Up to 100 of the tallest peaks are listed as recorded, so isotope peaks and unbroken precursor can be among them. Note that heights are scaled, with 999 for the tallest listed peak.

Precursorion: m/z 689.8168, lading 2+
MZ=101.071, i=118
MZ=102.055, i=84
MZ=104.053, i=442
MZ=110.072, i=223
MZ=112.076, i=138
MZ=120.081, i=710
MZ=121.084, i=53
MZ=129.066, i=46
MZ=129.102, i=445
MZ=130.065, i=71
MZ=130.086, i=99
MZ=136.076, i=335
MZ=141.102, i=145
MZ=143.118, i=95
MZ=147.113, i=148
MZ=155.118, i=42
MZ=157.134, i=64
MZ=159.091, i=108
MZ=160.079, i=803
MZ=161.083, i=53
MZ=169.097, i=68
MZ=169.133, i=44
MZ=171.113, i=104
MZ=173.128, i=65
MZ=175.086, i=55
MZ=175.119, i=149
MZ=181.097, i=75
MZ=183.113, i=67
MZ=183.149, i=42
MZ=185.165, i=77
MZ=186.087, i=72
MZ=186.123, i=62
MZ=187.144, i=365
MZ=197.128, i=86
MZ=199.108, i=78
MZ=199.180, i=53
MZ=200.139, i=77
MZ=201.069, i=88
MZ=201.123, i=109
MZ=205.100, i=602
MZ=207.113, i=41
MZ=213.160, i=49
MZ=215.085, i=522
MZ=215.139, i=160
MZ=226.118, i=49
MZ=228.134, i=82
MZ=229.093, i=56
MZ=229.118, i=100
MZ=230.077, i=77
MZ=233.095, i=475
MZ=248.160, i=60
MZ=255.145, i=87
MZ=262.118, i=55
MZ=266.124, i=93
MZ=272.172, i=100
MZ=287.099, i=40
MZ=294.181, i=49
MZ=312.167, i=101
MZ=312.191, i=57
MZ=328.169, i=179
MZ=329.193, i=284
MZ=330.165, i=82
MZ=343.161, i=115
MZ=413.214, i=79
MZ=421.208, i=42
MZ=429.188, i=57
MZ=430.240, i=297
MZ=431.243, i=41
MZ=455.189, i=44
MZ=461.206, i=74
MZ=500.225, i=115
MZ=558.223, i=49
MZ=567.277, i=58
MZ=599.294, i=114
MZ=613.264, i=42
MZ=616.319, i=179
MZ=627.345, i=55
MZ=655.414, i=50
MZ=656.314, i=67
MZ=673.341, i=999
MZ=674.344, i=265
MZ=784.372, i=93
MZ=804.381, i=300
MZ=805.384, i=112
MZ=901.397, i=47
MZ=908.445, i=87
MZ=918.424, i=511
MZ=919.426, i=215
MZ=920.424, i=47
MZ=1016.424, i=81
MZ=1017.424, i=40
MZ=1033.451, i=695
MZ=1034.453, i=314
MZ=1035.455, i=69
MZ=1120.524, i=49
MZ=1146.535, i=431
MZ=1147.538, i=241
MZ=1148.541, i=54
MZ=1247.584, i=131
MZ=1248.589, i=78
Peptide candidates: {"MTLDNMGWTGPR": "almost certain"}
Matched intensity: 62%; Backbone bonds with an ion: 11 of 11; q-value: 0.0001; Observed mass: 1377.619 Da
Fragment assignments: 175.119 [y1] | 272.172 [y2] | 329.193 [y3] | 430.240 [y4] | 616.319 [y5] | 673.341 [y6] | 804.381 [y7] | 918.424 [y8] | 1033.451 [y9] | 1146.535 [y10] | 1247.584 [y11] | 233.095 [b2] | 461.206 [b4] | 255.145 [y2-NH3] | 312.167 [y3-NH3] | 413.214 [y4-NH3] | 599.294 [y5-NH3] | 656.314 [y6-NH3] | 901.397 [y8-NH3] | 1016.424 [y9-NH3] | 215.085 [b2-H2O] | 328.169 [b3-H2O] | 558.223 [b5-NH3] | 205.100 [a2] | 187.144 [internal TL-CO] | 197.128 [internal TL-H2O] | 201.123 [internal LD-CO] | 215.139 [internal TL] | 229.118 [internal LD] | 230.077 [internal DN] | 330.165 [internal TLD] | 343.161 [internal LDN] | 104.053 [imm(M)] | 159.091 [imm(W)] | 431.243 [y4+i] | 674.344 [y6+i] | 805.384 [y7+i] | 919.426 [y8+i] | 920.424 [y8+2i] | 1017.424 [y9-NH3+i] | 1034.453 [y9+i] | 1035.455 [y9+2i] | 1147.538 [y10+i] | 1148.541 [y10+2i] | 1248.589 [y11+i]

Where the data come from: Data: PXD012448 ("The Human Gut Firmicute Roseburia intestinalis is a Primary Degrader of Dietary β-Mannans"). The sample originates from Roseburia intestinalis L1-82. Conditions of this sample: strain: L1-82; genome: PRJNA30005; medium: YCFA with 0.5% glucose; time: mid-exponential phase. Cleavage enzyme: trypsin. Data were collected with HCD fragmentation on Q Exactive.